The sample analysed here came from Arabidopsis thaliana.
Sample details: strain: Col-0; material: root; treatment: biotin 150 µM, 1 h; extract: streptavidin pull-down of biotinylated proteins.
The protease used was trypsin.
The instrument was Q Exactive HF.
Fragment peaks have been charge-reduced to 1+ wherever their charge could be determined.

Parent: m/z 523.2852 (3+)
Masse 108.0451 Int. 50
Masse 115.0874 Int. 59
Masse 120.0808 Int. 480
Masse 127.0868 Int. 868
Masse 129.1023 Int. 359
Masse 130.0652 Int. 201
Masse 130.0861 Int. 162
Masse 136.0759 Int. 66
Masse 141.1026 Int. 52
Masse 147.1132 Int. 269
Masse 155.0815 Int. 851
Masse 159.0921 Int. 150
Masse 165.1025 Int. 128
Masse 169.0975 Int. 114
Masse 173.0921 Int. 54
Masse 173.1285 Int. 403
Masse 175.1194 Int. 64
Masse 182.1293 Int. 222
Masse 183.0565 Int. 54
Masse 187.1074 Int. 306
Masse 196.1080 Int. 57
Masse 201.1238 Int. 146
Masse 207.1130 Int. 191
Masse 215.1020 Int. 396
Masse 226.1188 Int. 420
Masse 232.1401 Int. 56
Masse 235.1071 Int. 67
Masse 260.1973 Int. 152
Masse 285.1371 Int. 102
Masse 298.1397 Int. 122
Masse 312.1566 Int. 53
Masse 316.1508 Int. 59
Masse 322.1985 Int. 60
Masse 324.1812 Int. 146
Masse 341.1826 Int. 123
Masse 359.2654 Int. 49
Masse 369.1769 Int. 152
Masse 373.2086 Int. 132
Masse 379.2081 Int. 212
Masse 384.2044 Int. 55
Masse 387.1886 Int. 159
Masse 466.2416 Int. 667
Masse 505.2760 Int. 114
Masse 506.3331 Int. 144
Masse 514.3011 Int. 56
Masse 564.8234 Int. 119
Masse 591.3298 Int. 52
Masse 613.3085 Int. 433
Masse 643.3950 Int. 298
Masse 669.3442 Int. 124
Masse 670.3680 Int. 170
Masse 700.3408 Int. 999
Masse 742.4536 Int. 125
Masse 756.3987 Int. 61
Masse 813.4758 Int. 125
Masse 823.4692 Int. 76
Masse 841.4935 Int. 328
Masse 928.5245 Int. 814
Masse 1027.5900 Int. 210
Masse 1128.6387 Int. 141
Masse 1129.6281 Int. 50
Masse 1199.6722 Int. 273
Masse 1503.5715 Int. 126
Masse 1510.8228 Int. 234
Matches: {"GPAE[Methyl]ATVDAVHFVLK": 0.90}
PTMs: methylation on E4; Calculated monoisotopic mass: 1566.8406 Da; Precursor mass error: -4.3 ppm; Share of listed intensity explained: 62%; Backbone bonds with an ion: 13 of 14; Protein's organism: Arabidopsis thaliana
Peak assignments:
120.0808  immonium F
127.0868  a2
129.1023  y1-H2O
130.0861  y1-NH3
141.1026  int. PA-CO
147.1132  y1
155.0815  b2
169.0975  int. PA
173.0921  int. AT
173.1285  int. TV-CO
187.1074  int. AE[Methyl]-CO
201.1238  int. TV
215.1020  int. AE[Methyl]
226.1188  b3
260.1973  y2
285.1371  int. HF
298.1397  int. E[Methyl]AT-H2O
312.1566  int. PAE[Methyl]
316.1508  int. E[Methyl]AT
322.1985  y5(2+)
341.1826  a4
359.2654  y3
369.1769  b4
384.2044  int. VHF
387.1886  int. AE[Methyl]AT
506.3331  y4
514.3011  y9(2+)
564.8234  y10(2+)
591.3298  y11-H2O(2+)
643.3950  y5
742.4536  y6
928.5245  y8
1027.5900  y9
1128.6387  y10
1199.6722  y11
1510.8228  y14